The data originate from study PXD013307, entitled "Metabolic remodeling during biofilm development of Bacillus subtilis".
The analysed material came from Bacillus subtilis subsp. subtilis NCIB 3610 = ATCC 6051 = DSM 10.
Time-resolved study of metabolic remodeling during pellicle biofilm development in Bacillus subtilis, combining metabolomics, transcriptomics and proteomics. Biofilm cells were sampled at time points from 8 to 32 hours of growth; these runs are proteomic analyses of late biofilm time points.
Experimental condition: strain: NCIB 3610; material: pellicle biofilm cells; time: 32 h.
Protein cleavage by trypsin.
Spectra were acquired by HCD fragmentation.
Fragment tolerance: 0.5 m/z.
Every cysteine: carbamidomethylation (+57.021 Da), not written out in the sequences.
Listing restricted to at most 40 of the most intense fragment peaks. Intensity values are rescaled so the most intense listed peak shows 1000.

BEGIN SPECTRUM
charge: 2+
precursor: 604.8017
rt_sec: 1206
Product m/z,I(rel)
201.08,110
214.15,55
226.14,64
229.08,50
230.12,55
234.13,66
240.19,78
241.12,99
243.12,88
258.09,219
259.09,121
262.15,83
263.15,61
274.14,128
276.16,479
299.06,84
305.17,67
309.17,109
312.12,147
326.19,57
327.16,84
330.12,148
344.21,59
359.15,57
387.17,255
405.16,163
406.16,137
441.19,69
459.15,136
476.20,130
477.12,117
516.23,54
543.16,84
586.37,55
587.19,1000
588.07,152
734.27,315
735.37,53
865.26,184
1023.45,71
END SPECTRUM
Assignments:
mz,ion
226.14,b3-NH3
234.13,y2
243.12,b3
305.17,y3
326.19,b4-H2O
327.16,b4-NH3
330.12,y7-H2O++
344.21,b4
734.27,y8
735.37,y8 iso1
865.26,y9
1023.45,y11
Best hit: ANGTMGATVTASK
Confidence: near certain
Chemical formula: C48H85N15O19S
Calculated mass: 1207.5867 Da
Precursor error: +1.8 ppm
Explained intensity: 23%
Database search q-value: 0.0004
Residues whose order the peaks leave open: A1-N2, G6-T10, S12-K13